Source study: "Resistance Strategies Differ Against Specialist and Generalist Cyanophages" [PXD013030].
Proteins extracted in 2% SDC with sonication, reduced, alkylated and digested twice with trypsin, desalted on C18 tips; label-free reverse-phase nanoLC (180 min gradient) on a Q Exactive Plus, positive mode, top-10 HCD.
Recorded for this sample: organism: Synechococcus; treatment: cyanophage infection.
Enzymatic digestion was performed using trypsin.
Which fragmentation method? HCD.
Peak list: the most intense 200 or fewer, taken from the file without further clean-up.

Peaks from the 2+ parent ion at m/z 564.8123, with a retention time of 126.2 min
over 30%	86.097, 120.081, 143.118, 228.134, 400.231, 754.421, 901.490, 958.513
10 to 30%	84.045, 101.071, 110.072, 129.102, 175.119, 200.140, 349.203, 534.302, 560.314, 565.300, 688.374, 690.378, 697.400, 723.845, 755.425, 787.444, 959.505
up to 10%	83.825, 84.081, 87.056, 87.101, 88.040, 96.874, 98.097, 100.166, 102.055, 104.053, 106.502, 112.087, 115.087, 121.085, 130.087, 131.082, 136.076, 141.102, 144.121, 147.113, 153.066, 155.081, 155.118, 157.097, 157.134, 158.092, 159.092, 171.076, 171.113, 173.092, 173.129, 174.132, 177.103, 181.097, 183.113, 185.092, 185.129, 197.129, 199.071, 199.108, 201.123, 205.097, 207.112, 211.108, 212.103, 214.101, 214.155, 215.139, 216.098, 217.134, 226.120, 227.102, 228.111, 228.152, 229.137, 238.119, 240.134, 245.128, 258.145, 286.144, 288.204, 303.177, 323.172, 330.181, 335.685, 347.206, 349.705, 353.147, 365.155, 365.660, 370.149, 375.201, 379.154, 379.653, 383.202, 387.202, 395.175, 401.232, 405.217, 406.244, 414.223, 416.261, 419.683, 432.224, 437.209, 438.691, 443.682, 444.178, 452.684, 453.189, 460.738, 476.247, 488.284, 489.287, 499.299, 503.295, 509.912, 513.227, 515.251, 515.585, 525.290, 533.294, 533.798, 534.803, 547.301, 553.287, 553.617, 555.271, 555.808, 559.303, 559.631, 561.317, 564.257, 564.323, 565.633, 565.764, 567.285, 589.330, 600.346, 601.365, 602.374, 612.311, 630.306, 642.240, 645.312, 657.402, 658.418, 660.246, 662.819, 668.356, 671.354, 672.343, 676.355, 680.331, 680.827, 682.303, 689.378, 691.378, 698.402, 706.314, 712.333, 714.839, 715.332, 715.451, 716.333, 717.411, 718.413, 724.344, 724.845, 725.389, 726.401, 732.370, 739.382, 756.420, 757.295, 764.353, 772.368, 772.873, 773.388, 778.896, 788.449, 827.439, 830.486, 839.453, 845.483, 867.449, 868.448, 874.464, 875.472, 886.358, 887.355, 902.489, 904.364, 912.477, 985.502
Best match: [Carbamidomethyl]-LGFGPTVPGAR
Confidence in the match: 85%
Other possibilities: nothing close
Modified residues: carbamidomethylation on the N-terminus; Elemental formula: C51H81N15O14; Calculated mass: 1127.6087 Da; Backbone bonds with an ion: 9 of 10
Explained peaks: y1 = 175.119 | y3 = 303.177 | y4 = 400.231 | y5 = 499.299 | y6 = 600.346 | y7 = 697.400 | y7^2 = 349.203 | y8 = 754.421 | y9 = 901.490 | y10 = 958.513 | b1 = 171.113 | b2 = 228.134 | b3 = 375.201 | b4 = 432.224 | y1-NH3 = 158.092 | y4-NH3 = 383.202 | b6-H2O = 612.311 | a1 = 143.118 | a2 = 200.140 | a3 = 347.206 | precursor-H2O^2 = 555.808 | internal GP = 155.081 | internal TV-CO = 173.129 | internal GF-CO = 177.103 | internal PT-H2O = 181.097 | internal TV-H2O = 183.113 | internal VP = 197.129 | internal PT = 199.108 | internal TV = 201.123 | internal GF = 205.097 | internal PGA = 226.120 | immonium L/I = 86.097 | immonium R-NH3 = 112.087 | immonium F = 120.081 | immonium L/I iso1 = 87.101 | immonium F iso1 = 121.085 | a1 iso1 = 144.121 | internal TV-CO iso1 = 174.132 | b2 iso1 = 229.137 | y7^2 iso1 = 349.705 | y4 iso1 = 401.232 | y7 iso1 = 698.402 | y8 iso1 = 755.425 | y9 iso1 = 902.489